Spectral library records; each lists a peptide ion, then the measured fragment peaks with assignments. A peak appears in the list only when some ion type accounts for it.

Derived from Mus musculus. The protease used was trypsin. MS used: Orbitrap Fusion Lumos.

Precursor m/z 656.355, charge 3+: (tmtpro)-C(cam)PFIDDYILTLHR
110.072|15 immonium H
120.082|13 immonium F
136.076|54 immonium Y
175.120|32 y1
295.153|7 y2-NH3
305.216|10 tag ion
425.265|8 y3
437.253|8 a1
465.247|100 b1
526.311|17 y4
562.300|6 b2
639.399|44 y5
681.374|15 a3
709.365|41 b3
752.482|19 y6
915.549|9 y7
1052.513|24 b6
1145.602|14 y9
Certainty: 99%

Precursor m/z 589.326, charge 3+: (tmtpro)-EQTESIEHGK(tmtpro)
101.072|4 immonium Q
102.055|19 immonium E
110.072|95 immonium H
195.090|6 internal HG
231.100|4 internal TE
249.100|8 internal EH-H2O
267.112|6 internal EH
305.217|16 tag ion
323.206|33 y3++
378.725|7 y4-H2O++
434.260|25 b1
451.325|20 y1
508.343|100 y2
562.318|38 b2
645.404|39 y3
663.366|28 b3
774.443|17 y4
792.410|36 b4
861.433|29 b5-H2O
879.441|56 b5
992.522|9 b6
1103.565|6 b7-H2O
1121.568|19 b7
Certainty: 99%

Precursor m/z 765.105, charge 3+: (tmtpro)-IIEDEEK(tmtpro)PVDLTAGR
112.087|5 immonium R-NH3
158.093|7 y1-NH3
175.120|16 y1
215.114|6 y2-NH3
232.141|6 y2
286.150|4 y3-NH3
303.178|6 y3
305.216|26 tag ion
312.157|11 internal PVD
390.306|18 a1
404.226|6 y4
418.300|34 b1
499.302|4 y5-H2O
517.311|100 y5
531.385|13 b2
630.887|6 y9++
632.334|10 y6
660.429|10 b3
695.405|4 y10++
731.406|4 y7
733.424|24 b7++
759.933|15 y11++
775.454|19 b4
817.451|4 y12++
828.460|49 y8
889.000|11 b10++
904.494|9 b5
938.503|8 y14++
1033.536|11 b6
1518.845|4 y11
Certainty: 99%

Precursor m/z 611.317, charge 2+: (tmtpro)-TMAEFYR
102.056|17 immonium E
112.088|8 immonium R-NH3
120.081|59 immonium F
136.076|81 immonium Y
158.094|18 y1-NH3
175.120|57 y1
305.214|7 tag ion
321.157|15 y2-NH3
338.183|10 y2
468.226|8 y3-NH3
485.254|24 y3
509.308|8 a2
537.301|23 b2
580.347|21 a3
608.338|43 b3
685.332|18 y5
709.385|34 a4
737.381|100 b4
884.446|21 b5
Certainty: 95%

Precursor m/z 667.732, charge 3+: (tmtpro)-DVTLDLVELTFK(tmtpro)
102.056|5 immonium E
120.082|9 immonium F
187.144|7 internal TL-CO
197.129|4 internal TL-H2O
215.140|7 internal TL
229.120|13 internal LD
305.213|5 tag ion
420.244|11 b1
451.320|27 y1
519.313|13 b2
598.390|25 y2
602.350|9 b3-H2O
620.355|18 b3
699.435|18 y3
715.436|5 b4-H2O
733.429|6 b4
812.528|5 y4
848.472|100 b5
941.562|5 y5
961.552|26 b6
Certainty: 99%